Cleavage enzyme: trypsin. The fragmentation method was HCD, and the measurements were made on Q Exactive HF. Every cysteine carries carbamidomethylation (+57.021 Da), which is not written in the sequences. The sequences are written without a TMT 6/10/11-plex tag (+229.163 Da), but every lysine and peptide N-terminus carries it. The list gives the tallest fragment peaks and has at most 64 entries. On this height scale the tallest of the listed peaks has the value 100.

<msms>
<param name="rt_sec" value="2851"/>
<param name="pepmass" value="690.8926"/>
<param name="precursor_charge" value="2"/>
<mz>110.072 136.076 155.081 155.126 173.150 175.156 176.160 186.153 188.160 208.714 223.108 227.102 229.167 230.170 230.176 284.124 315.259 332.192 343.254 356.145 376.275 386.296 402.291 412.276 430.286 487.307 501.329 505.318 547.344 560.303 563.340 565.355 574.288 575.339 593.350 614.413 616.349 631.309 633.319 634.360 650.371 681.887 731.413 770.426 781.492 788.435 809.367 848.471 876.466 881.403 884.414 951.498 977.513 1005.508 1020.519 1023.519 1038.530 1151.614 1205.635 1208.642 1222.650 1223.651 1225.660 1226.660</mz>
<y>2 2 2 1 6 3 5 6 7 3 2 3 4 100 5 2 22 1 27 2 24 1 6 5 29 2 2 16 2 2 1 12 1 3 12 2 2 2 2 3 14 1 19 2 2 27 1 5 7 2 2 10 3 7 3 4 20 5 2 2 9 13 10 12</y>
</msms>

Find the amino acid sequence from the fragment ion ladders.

Taking the precursor at m/z 690.8926 with its charge of 2+, we get a neutral mass of 1379.771 Da.

Beginning at water plus a proton (19.018), read the y ions from the C-terminus:
y1 376.275: +357.257 = K(+229.16)
y2 505.318: +129.043 = E
y3 634.360: +129.042 = E
y4 731.413: +97.053 = P
y5 788.435: +57.022 = G
y6 951.498: +163.063 = Y
y7 1038.530: +87.032 = S
Going from the last y ion to the whole peptide (MH+): 342.25 = L/I with the terminal +229.16

The b ladder begins at 1.007 (a proton) and is read from the N-terminus:
b1 343.254: +342.247 = L/I with the terminal +229.16
b2 430.286: +87.032 = S
b3 593.350: +163.064 = Y
b4 650.371: +57.021 = G
b6 876.466: +226.095 = possibly E + P (order not shown)
b7 1005.508: +129.042 = E
Subtracting water and the last b ion from MH+: 357.26 = K(+229.16)

Match = LSYGPEEK, mass (calc.) = 1379.770 Da. These steps cannot tell L from I.

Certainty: 99%
Peak labels:
- y1, 376.275
- y2, 505.318
- y3, 634.360
- y4, 731.413
- y5, 788.435
- y6, 951.498
- y7, 1038.530
- b1, 343.254
- b2, 430.286
- b3, 593.350
- b4, 650.371
- b6, 876.466
- b7, 1005.508
- y2-H2O, 487.307
- y3-H2O, 616.349
- y5-H2O, 770.426
- y7-H2O, 1020.519
- b2-H2O, 412.276
- b3-H2O, 575.339
- a1, 315.259
- a2, 402.291
- a3, 565.355
- a6, 848.471
- a7, 977.513
- parent-H2O++, 681.887
- int. GP, 155.081
- int. PE, 227.102
- int. GPE, 284.124
- int. PEE, 356.145
- immonium Y, 136.076
- tag ion, 230.170